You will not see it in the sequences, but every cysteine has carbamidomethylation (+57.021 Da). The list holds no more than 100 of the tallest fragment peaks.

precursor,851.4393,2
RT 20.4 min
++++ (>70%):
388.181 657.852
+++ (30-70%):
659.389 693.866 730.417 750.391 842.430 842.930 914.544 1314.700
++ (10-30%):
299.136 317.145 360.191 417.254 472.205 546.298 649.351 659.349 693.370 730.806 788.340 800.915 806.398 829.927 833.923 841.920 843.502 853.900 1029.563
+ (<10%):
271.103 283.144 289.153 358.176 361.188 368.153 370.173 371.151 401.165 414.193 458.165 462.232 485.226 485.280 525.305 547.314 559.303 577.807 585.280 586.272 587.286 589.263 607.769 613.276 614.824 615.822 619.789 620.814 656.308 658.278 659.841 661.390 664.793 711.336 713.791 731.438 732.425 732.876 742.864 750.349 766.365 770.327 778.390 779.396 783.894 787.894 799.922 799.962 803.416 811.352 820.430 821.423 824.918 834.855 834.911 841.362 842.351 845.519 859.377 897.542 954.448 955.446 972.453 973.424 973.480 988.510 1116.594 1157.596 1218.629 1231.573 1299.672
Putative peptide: TTNAPTSDALALENRK
Confidence in the match: confident, 99%
Elemental formula: C70H120N22O27
Calculated monoisotopic mass: 1700.8693 Da
Precursor mass error: -3.1 ppm
Cleavages seen: 12 of 15
Peak identities: y3 417.25, y4 546.30, y6 730.42, y7 843.50, y8 914.54, y9 1029.56, y10 1116.59, y12 1314.70, y12++ 657.85, y13++ 693.37, y14++ 750.39, y15++ 800.92, b3 317.15, b4 388.18, b8 788.34, b9 859.38, b10 972.45, b15++ 778.39, b3-H2O 299.14, b4-H2O 370.17, b4-NH3 371.15, b8-H2O 770.33, b9-H2O 841.36, b9-NH3 842.35, b10-H2O 954.45, a3 289.15, precursor-H2O++ 842.43, precursor-NH3++ 842.93, internal PTSD 401.17, internal PTSDA 472.21, b10-H2O M+1 955.45

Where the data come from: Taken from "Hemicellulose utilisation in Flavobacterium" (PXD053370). Sample from Flavobacterium sp. F52. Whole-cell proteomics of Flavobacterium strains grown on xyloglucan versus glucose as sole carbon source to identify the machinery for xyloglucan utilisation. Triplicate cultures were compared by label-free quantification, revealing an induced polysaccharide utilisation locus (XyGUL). Experimental condition: strain: DSM2064 (UW101); material: whole cells; medium: minimal A medium with glucose. Enzymatic digestion was performed using trypsin. Instrument | Orbitrap Fusion.